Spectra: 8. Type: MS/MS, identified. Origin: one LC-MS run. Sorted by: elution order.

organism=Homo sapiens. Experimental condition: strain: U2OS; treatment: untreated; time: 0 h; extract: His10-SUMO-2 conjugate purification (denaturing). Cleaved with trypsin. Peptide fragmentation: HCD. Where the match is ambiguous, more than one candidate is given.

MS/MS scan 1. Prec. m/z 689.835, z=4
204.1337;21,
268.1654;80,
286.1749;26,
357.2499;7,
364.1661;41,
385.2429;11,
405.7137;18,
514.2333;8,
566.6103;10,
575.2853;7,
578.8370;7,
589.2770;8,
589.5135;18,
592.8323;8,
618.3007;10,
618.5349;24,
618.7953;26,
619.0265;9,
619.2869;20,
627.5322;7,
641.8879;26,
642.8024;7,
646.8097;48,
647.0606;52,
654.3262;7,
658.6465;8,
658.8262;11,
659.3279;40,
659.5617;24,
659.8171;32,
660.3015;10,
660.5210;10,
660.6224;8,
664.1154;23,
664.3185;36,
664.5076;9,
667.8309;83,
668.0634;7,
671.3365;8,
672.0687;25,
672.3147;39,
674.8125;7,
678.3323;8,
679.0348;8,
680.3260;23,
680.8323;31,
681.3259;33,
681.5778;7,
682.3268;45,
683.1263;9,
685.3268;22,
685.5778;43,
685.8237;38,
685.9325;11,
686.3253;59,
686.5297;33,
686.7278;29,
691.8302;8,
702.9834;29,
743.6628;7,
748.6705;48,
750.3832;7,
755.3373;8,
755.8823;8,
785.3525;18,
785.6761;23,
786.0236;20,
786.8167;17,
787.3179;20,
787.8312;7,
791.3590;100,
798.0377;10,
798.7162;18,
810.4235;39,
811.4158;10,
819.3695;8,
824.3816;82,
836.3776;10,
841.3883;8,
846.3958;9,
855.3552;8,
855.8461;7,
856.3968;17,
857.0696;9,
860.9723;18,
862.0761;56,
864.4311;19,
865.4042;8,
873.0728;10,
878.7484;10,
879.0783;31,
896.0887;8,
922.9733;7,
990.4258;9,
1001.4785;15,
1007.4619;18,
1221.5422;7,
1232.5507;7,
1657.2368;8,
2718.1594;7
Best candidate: ATLVQHQRIHTGERPYEC[+57.0215]SEC[+57.0215]GK [fairly confident]
Explained intensity: 41%
Source protein: Zinc finger protein 134 (ZNF134, P52741)
Protein positions: 217-239
Residues the ladder does not order: R8-I9, T11-E20, G22-K23
Ions assigned: 791.3590 is y19+++; 824.3816 is y20+++; 268.1654 is b3-H2O+; 862.0761 is y21+++; 647.0606 is y21++++ isotope; 646.8097 is y21++++; 748.6705 is y18+++; 685.5778 is parent-NH3++++; 364.1661 is y3+; 672.3147 is y22++++ isotope; 685.8237 is parent-NH3++++ isotope; 702.9834 is y17+++; 286.1749 is b3+; 672.0687 is y22++++; 618.5349 is y20++++; 685.3268 is parent-H2O++++; 204.1337 is y2+; 787.3179 is y13++ isotope; 786.8167 is y13++; 385.2429 is b4+; 660.3015 is y16+++; 592.8323 is b10++; 855.3552 is y14++; 357.2499 is a4+

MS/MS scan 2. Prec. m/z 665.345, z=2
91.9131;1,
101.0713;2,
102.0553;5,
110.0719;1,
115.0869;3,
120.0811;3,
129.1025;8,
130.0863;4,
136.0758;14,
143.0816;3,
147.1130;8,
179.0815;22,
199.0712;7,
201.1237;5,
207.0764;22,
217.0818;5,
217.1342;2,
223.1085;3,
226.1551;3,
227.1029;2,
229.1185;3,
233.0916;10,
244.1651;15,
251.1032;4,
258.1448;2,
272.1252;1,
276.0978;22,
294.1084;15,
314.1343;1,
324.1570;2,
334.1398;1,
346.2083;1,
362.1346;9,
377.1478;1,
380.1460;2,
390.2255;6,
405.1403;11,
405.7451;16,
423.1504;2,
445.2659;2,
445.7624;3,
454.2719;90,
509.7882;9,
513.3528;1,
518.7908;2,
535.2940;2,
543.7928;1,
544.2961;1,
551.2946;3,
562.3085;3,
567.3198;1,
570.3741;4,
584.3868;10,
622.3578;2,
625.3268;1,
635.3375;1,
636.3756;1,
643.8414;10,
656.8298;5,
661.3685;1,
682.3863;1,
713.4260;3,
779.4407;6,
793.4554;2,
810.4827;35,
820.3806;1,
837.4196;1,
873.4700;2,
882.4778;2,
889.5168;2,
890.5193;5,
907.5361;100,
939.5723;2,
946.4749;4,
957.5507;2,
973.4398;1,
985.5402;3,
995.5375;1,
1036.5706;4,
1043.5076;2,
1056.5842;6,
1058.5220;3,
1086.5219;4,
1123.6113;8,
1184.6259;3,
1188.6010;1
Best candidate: [+43.0058]-YSEPPEARIPK [confident]
Explained intensity: 78%
Source protein: Smad nuclear-interacting protein 1 (SNIP1, Q8TAD8)
Protein positions: 246-256
Residues the ladder does not order: none
Ions assigned: 907.5361 is y8+; 454.2719 is y8++; 810.4827 is y7+; 276.0978 is b2-H2O+; 179.0815 is a1+; 207.0764 is b1+; 405.7451 is y7++; 294.1084 is b2+; 244.1651 is y2+; 136.0758 is Y immonium; 405.1403 is b3-H2O+; 584.3868 is y5+; 509.7882 is y9-H2O++; 129.1025 is y1-H2O+; 1123.6113 is y10+; 147.1130 is y1+; 199.0712 is int. SE-H2O; 102.0553 is E immonium; 217.0818 is int. SE; 656.8298 is parent-NH3++; 1086.5219 is b9+; 130.0863 is y1-NH3+; 1036.5706 is y9+; 713.4260 is y6+; 445.7624 is y8-NH3++; 1058.5220 is a9+; 551.2946 is int. PPEAR; 226.1551 is y2-H2O+; 562.3085 is y10++; 518.7908 is y9++; 445.2659 is y8-H2O++; 227.1029 is int. EP; 324.1570 is int. EPP; 889.5168 is y8-H2O+; 793.4554 is y7-NH3+; 423.1504 is b3+; 513.3528 is y4+; 314.1343 is int. SEP; 973.4398 is b8+

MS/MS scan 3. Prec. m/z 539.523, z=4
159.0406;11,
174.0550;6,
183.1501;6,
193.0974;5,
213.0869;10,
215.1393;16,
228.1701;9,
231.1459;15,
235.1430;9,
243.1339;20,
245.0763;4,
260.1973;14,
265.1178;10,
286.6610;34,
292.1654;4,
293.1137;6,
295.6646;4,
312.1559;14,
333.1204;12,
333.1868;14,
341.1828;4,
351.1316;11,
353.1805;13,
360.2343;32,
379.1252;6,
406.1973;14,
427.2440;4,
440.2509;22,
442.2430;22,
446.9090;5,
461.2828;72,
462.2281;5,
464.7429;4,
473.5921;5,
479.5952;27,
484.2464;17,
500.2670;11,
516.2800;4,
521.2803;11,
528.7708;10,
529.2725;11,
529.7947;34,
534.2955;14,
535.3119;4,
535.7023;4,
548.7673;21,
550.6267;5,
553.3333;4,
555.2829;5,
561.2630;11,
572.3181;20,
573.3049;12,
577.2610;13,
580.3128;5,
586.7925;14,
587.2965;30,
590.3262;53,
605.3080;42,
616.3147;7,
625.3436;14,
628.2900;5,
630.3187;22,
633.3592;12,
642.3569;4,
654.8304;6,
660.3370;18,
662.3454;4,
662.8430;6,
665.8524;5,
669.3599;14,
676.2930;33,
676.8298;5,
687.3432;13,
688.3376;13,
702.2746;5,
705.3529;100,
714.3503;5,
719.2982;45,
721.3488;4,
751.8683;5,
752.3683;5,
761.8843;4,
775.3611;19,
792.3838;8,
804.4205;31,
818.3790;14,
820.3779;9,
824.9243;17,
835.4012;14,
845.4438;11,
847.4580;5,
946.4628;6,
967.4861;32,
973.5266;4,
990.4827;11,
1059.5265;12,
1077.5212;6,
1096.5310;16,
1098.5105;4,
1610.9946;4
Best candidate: [+43.0058]-DGYKPDVKIEYVDETGRK [confident]
Explained intensity: 60%
Source protein: U4/U6.U5 tri-snRNP-associated protein 1 (SART1, O43290)
Protein positions: 702-719
Residues the ladder does not order: G2-Y3, P5-D6, G16-K18
Ions assigned: 705.3529 is y6+; 461.2828 is y4+; 590.3262 is y5+; 719.2982 is b6+; 605.3080 is y10++; 286.6610 is y5-H2O++; 360.2343 is y3+; 967.4861 is y8+; 804.4205 is y7+; 479.5952 is y12+++; 440.2509 is int. KPDV; 548.7673 is y9++; 243.1339 is int. IE; 572.3181 is y5-H2O+; 484.2464 is y8++; 824.9243 is y14++; 215.1393 is int. IE-CO; 1096.5310 is y9+; 231.1459 is y4++; 312.1559 is int. PDV; 669.3599 is y11++; 406.1973 is int. IEY; 534.2955 is int. KIEY; 818.3790 is b7+; 687.3432 is y6-H2O+; 353.1805 is y6++; 573.3049 is y5-NH3+; 159.0406 is b1+; 351.1316 is a3+; 521.2803 is b9-H2O++; 265.1178 is int. EY-CO; 213.0869 is int. PD; 228.1701 is int. VK; 379.1252 is b3+; 293.1137 is int. EY; 946.4628 is b8+; 702.2746 is b6-NH3+; 292.1654 is int. YK; 295.6646 is y5++; 245.0763 is int. DE; 553.3333 is int. PDVKI; 341.1828 is int. KPD

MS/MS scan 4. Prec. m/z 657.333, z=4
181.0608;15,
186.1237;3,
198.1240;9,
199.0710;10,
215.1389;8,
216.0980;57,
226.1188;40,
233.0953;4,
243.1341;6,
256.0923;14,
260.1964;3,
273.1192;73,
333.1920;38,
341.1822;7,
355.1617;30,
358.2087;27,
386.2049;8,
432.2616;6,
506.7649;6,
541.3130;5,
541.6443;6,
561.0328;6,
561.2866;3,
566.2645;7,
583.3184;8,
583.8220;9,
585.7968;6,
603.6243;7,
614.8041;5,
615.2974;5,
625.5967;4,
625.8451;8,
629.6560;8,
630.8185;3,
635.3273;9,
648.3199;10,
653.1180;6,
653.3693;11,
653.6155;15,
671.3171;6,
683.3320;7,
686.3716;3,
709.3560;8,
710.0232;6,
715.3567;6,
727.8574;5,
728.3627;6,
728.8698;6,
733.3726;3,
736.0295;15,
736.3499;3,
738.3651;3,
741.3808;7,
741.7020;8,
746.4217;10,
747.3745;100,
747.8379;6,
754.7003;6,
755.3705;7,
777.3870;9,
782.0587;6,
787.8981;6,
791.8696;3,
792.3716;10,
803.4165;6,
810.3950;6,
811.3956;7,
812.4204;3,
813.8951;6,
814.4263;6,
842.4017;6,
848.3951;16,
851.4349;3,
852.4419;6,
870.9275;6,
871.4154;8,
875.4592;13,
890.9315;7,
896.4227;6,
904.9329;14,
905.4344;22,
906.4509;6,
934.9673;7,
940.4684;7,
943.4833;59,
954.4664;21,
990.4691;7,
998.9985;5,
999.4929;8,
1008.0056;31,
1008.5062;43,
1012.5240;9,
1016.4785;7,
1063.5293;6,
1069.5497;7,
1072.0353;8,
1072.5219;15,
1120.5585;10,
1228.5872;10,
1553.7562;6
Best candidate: SQGLPQEPSFRGISEHESNLVWK via the M+1 peak [fairly confident]
Explained intensity: 56%
Source protein: Zinc finger protein 397 (ZNF397, Q8NF99)
Protein positions: 203-225
Residues the ladder does not order: P8-S9, F10-I13, S14-E15, S18-L20, W22-K23
Ions assigned: 747.3745 is y19+++; 273.1192 is b3+; 943.4833 is y16++; 216.0980 is b2+; 1008.5062 is y17++ isotope; 226.1188 is int. PQ; 333.1920 is y2+; 1008.0056 is y17++; 355.1617 is int. PQE; 358.2087 is a4+; 256.0923 is b3-NH3+; 875.4592 is y7+; 746.4217 is y6+; 1120.5585 is y19++; 199.0710 is b2-NH3+; 1228.5872 is y10+; 635.3273 is y22++++; 1012.5240 is y8+; 198.1240 is int. PQ-CO; 386.2049 is b4+; 1072.0353 is y18++; 999.4929 is y17-NH3++; 934.9673 is y16-NH3++; 1063.5293 is y18-NH3++; 432.2616 is y3+; 506.7649 is y8++; 998.9985 is y17-H2O++; 614.8041 is y10++; 851.4349 is y14++

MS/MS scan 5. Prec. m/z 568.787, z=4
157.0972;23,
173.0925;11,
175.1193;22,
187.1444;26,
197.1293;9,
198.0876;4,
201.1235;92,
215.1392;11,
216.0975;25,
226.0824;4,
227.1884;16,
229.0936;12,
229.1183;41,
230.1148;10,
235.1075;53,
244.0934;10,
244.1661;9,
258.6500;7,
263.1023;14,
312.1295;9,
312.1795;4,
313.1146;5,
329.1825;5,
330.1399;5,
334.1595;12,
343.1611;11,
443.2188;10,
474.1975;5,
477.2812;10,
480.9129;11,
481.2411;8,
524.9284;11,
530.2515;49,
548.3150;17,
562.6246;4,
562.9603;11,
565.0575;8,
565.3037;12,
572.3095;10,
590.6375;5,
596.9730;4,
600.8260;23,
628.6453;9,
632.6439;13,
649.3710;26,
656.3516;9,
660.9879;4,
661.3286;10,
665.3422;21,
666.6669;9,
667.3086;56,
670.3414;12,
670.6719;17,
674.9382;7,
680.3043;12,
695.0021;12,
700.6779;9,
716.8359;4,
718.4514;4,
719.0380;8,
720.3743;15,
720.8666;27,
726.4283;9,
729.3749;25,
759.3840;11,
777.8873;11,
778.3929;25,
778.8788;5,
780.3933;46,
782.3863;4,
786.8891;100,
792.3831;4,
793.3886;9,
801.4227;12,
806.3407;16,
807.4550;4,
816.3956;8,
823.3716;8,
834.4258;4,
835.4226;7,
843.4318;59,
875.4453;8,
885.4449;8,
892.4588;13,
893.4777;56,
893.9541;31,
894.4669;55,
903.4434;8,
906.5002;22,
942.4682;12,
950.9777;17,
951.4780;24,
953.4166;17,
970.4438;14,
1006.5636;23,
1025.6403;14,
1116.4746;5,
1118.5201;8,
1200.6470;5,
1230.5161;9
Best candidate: [+43.0058]-LTNNTLDQEGHIILHSMHR [confident]
Explained intensity: 58%
Source protein: MAX gene-associated protein (MGA, Q8IWI9)
Protein positions: 181-199
Residues the ladder does not order: T2-N3
Ions assigned: 786.8891 is y13++; 201.1235 is int. LD-CO; 843.4318 is y14++; 893.4777 is y7+; 667.3086 is y5+; 530.2515 is y4+; 780.3933 is y6+; 229.1183 is int. LD; 893.9541 is y15++; 720.8666 is y12-NH3++; 187.1444 is int. TL-CO; 216.0975 is int. TN; 729.3749 is y12++; 951.4780 is y16++ isotope; 1006.5636 is y8+; 600.8260 is y10++; 157.0972 is b1+; 175.1193 is y1+; 665.3422 is y11++; 950.9777 is y16++; 720.3743 is y12-H2O++; 229.0936 is int. NN; 942.4682 is y16-NH3++; 334.1595 is y5++; 524.9284 is y13+++; 215.1392 is int. TL; 777.8873 is y13-H2O++; 443.2188 is y3+; 572.3095 is y9++; 244.0934 is int. DQ; 197.1293 is int. TL-H2O; 312.1295 is int. TNN-H2O; 885.4449 is y15-NH3++; 1200.6470 is y10+; 329.1825 is int. NTL; 330.1399 is int. TNN; 198.0876 is int. TN-H2O; 834.4258 is y14-H2O++; 562.6246 is y14+++; 312.1795 is y2+

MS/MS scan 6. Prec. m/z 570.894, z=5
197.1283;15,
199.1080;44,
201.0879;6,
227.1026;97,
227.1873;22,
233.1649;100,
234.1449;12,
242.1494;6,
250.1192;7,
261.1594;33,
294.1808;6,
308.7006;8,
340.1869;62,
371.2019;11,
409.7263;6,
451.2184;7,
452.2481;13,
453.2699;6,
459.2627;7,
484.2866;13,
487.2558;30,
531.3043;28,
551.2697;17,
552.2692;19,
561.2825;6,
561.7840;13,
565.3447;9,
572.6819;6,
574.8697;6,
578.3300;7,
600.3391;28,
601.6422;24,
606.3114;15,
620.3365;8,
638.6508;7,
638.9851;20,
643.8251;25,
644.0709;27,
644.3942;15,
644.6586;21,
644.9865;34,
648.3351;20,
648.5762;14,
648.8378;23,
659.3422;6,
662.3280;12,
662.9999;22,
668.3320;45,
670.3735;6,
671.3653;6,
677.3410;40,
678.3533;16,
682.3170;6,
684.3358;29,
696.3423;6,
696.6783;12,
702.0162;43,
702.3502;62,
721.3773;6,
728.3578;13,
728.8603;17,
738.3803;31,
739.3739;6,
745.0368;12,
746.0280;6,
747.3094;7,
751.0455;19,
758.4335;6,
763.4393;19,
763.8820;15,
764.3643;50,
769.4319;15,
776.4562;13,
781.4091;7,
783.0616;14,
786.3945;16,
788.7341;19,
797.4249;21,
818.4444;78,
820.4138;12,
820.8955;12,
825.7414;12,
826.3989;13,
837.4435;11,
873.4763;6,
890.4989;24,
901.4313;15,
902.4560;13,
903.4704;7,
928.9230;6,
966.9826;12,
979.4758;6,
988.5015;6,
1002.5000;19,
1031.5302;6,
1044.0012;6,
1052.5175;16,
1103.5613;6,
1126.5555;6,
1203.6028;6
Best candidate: LFPELFTAENLRLQYNHSGAC[+57.0215]NKK [fairly confident]
Explained intensity: 35%
Source protein: BEN domain-containing protein 3 (BEND3, Q5T5X7)
Protein positions: 747-770
Residues the ladder does not order: L1-F2, P3-E4, N10-N16, G19-K24
Ions assigned: 233.1649 is a2+; 702.3502 is y18+++ isotope; 340.1869 is int. PEL; 764.3643 is y7+; 668.3320 is y17+++; 702.0162 is y18+++; 677.3410 is y6+; 261.1594 is b2+; 487.2558 is b4+; 600.3391 is b5+; 601.6422 is y15+++; 644.6586 is y16+++; 751.0455 is y19+++; 788.7341 is y20+++; 1052.5175 is y18++; 901.4313 is y8+; 451.2184 is y8++; 459.2627 is a4+; 659.3422 is int. PELFTA; 1044.0012 is y18-NH3++
Further peaks fit a co-eluting peptide: FRVAGINAC[+57.0215]GRGPFSEISAFK (4+, m/z 571.80): 294.1808 is y2+; 452.2481 is y4+; 531.3043 is b5+; 758.4335 is b7+; 781.4091 is y7+

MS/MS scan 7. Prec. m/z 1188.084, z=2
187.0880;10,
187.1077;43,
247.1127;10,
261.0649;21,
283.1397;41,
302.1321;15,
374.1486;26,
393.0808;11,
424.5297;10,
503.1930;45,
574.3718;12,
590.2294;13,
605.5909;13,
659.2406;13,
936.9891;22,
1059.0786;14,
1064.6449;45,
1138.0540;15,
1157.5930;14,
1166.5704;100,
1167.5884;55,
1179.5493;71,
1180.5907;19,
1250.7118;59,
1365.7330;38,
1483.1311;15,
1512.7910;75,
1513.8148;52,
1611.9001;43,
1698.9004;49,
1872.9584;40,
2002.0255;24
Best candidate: [+43.0058]-GC[+57.0215]IESSSVFDADTLLYRGTLK [confident]
Explained intensity: 63%
Source protein: Zinc finger protein Rlf (RLF, Q13129)
Protein positions: 1653-1673
Residues the ladder does not order: A11-D12, T13-Y16, R17-K21
Ions assigned: 1512.7910 is y13+; 1179.5493 is parent-NH3++; 1250.7118 is y11+; 1698.9004 is y15+; 1064.6449 is y9+; 503.1930 is b4+; 1611.9001 is y14+; 187.1077 is int. SV; 1872.9584 is y17+; 1365.7330 is y12+; 374.1486 is b3+; 2002.0255 is y18+; 936.9891 is y17++; 261.0649 is b2+; 1138.0540 is y20++; 659.2406 is b6-H2O+; 590.2294 is b5+; 574.3718 is y5+

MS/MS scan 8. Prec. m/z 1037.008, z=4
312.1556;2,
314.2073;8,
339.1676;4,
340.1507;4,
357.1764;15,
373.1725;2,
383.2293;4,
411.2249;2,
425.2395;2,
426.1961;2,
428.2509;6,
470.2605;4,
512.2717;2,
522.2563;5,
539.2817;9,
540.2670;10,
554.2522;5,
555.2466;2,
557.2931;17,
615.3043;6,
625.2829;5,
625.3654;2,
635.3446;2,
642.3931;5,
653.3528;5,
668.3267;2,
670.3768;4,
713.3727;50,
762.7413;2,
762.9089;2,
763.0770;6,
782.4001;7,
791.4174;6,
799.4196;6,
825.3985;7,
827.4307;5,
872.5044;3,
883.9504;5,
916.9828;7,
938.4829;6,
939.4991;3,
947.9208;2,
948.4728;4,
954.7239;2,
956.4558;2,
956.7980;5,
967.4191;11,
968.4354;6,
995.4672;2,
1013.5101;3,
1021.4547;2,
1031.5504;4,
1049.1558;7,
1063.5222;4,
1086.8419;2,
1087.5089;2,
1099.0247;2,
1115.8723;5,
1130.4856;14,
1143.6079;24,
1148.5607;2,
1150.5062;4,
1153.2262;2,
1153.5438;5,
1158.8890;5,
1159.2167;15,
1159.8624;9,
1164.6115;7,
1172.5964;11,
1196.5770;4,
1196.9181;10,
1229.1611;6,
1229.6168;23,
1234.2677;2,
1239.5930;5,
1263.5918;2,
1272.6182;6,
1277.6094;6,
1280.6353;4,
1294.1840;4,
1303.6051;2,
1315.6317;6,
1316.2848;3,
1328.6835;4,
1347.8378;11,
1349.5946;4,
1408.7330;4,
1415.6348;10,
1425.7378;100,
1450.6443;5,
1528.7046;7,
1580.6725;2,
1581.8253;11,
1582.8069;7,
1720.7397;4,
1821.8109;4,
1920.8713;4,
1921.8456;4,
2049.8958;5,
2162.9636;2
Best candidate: SLLNEIESIYDERQEQATEENAGVPVGPHLSLAYEDK via the M+1 peak [fairly confident]
Explained intensity: 57%
Source protein: Paired amphipathic helix protein Sin3a (SIN3A, Q96ST3)
Protein positions: 748-784
Residues the ladder does not order: S1-L3, S8-I9, Y10-A17, T18-E19, N21-A22, P28-H29, S31-L32, A33-K37
Ions assigned: 1425.7378 is y13+; 713.3727 is y13++; 1229.6168 is y11+; 557.2931 is b5+; 357.1764 is int. LNE; 1159.2167 is y31+++ isotope; 1581.8253 is y15+; 1172.5964 is y10+; 540.2670 is b5-NH3+; 1196.9181 is y32+++ isotope; 539.2817 is b5-H2O+; 314.2073 is b3+; 825.3985 is y7+; 1049.1558 is y28+++; 782.4001 is b7-NH3+; 428.2509 is b4+; 938.4829 is y8+; 791.4174 is y15++; 799.4196 is b7+; 653.3528 is b6-NH3+; 1158.8890 is y31+++; 1239.5930 is y33+++; 1115.8723 is y30+++; 883.9504 is y17++; 625.2829 is y5+; 1063.5222 is y20++; 1328.6835 is y12+; 948.4728 is y18++; 339.1676 is int. LNE-H2O; 470.2605 is int. LLNE; 670.3768 is b6+; 1196.5770 is y32+++; 762.9089 is y14++; 373.1725 is y3-H2O+; 411.2249 is b4-NH3+